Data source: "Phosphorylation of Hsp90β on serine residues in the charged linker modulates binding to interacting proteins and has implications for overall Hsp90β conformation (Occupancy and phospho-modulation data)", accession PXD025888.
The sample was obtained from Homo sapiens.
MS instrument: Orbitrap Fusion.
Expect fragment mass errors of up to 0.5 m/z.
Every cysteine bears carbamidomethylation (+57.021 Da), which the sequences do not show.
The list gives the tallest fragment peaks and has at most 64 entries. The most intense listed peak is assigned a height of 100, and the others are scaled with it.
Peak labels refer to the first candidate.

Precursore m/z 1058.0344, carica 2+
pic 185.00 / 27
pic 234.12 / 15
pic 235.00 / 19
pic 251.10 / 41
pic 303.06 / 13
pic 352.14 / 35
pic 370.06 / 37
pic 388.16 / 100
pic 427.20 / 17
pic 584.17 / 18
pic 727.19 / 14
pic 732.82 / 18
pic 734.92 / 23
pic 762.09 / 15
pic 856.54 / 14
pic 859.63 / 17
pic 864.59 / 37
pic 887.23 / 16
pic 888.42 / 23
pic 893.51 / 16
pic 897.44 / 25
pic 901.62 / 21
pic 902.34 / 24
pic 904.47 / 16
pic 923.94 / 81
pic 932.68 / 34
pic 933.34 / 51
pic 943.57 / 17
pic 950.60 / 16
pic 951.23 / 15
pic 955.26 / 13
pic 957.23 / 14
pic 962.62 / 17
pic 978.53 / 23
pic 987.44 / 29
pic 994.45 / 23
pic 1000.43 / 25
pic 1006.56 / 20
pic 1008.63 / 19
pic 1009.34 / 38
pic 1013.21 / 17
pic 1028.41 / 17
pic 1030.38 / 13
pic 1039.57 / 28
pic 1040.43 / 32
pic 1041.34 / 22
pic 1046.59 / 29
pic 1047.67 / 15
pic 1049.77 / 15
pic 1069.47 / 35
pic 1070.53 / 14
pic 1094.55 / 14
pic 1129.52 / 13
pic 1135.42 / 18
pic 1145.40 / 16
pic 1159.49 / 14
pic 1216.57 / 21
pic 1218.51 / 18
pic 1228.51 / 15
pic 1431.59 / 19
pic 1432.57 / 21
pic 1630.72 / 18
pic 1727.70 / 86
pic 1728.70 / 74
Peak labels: nothing assigned
Best hit: not identified
Neutral mass: 2114.054 Da